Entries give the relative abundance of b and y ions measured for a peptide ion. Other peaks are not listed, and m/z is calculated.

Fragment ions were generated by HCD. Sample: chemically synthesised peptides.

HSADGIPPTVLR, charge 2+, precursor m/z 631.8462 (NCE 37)
175.119|20 (y1)
225.098|59 (b2)
288.203|2 (y2)
296.135|4 (b3)
341.716|2 (y6++)
387.271|2 (y3)
411.162|9 (b4)
468.184|13 (b5)
488.319|2 (y4)
581.268|14 (b6)
585.372|8 (y5)
682.425|100 (y6)
795.509|4 (y7)
852.530|62 (y8)
967.557|16 (y9)
1038.594|36 (y10)
1125.626|49 (y11)

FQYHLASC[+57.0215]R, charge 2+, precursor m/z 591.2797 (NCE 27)
175.119|6 (y1)
276.134|77 (b2)
335.150|3 (y2)
372.185|33 (y6++)
422.182|20 (y3)
439.198|13 (b3)
453.716|78 (y7++)
493.219|66 (y4)
517.745|19 (y8++)
576.257|23 (b4)
606.303|67 (y5)
689.341|22 (b5)
743.362|73 (y6)
760.378|11 (b6)
847.410|2 (b7)
906.425|100 (y7)
1007.440|1 (b8)
1034.484|2 (y8)

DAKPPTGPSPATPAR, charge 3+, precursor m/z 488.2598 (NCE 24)
175.119|2 (y1)
187.071|14 (b2)
222.632|2 (y4++)
306.677|77 (y6++)
315.166|5 (b3)
343.209|11 (y3)
350.193|2 (y7++)
382.701|7 (b8++)
398.719|17 (y8++)
412.219|7 (b4)
426.217|14 (b9++)
427.230|4 (y9++)
444.257|15 (y4)
474.743|2 (b10++)
509.272|3 (b5)
510.261|2 (b11++)
515.294|15 (y5)
526.280|2 (y11++)
574.807|30 (y12++)
610.320|10 (b6)
612.346|100 (y6)
638.854|21 (y13++)
667.341|35 (b7)
674.373|7 (y14++)
699.378|18 (y7)
796.431|3 (y8)
851.426|26 (b9)
853.453|3 (y9)
1019.516|2 (b11)

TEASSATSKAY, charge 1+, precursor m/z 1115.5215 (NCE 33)
231.098|19 (b2)
302.135|24 (b3)
381.213|35 (y3)
389.167|15 (b4)
468.245|29 (y4)
476.199|7 (b5)
547.236|17 (b6)
569.293|32 (y5)
640.330|18 (y6)
648.284|20 (b7)
727.362|12 (y7)
735.316|8 (b8)
814.394|10 (y8)
863.411|17 (b9)
885.431|17 (y9)
934.448|100 (b10)

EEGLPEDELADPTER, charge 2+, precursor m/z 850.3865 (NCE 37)
175.119|9 (y1)
259.092|6 (b2)
304.162|1 (y2)
316.114|15 (b3)
401.209|4 (y7++)
502.262|100 (y4)
617.289|5 (y5)
636.291|2 (y11++)
688.326|7 (y6)
770.320|4 (b7)
801.410|7 (y7)
930.453|8 (y8)
1045.480|9 (y9)
1174.522|4 (y10)
1271.575|26 (y11)

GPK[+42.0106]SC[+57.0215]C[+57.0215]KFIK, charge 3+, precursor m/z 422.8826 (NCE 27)
147.113|38 (y1)
155.081|11 (b2)
260.197|7 (y2)
325.187|32 (b3)
348.199|3 (y5++)
407.265|13 (y3)
412.219|4 (b4)
428.214|8 (y6++)
430.691|3 (b7++)
471.730|58 (y7++)
504.225|17 (b8++)
535.360|6 (y4)
556.783|100 (y8++)
560.768|4 (b9++)
572.250|3 (b5)
605.310|11 (y9++)
695.391|10 (y5)
732.280|4 (b6)
855.422|6 (y6)
860.375|6 (b7)
942.454|6 (y7)
1007.444|7 (b8)

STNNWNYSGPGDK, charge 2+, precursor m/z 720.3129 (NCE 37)
147.113|17 (y1)
189.087|19 (b2)
262.140|20 (y2)
303.130|7 (b3)
319.161|16 (y3)
416.214|89 (y4)
473.235|97 (y5)
560.267|100 (y6)
603.252|5 (b5)
723.331|63 (y7)
837.374|77 (y8)
1023.453|32 (y9)
1137.496|9 (y10)
1251.539|3 (y11)

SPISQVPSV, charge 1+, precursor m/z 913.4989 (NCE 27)
185.092|1 (b2)
298.176|6 (b3)
302.171|13 (y3)
385.208|3 (b4)
401.239|5 (y4)
513.267|28 (b5)
612.335|100 (b6)
616.330|2 (y6)
709.388|1 (b7)
796.420|1 (b8)

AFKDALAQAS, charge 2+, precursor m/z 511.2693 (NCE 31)
106.050|44 (y1)
177.087|83 (y2)
219.113|18 (b2)
305.146|14 (y3)
323.682|6 (b6++)
347.208|4 (b3)
359.200|39 (b7++)
376.183|8 (y4)
423.229|41 (b8++)
458.748|14 (b9++)
462.235|18 (b4)
533.272|34 (b5)
646.356|96 (b6)
717.393|100 (b7)
803.426|27 (y8)
845.452|60 (b8)
916.489|4 (b9)

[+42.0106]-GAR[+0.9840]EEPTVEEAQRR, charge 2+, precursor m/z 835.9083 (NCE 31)
171.076|2 (b2)
175.119|28 (y1)
328.162|9 (b3)
457.204|5 (b4)
530.316|9 (y4)
543.289|100 (y9++)
607.810|41 (y10++)
659.358|19 (y5)
672.331|59 (y11++)
887.469|4 (y7)
1085.570|22 (y9)
1214.612|12 (y10)
1343.655|3 (y11)
1496.698|4 (b13)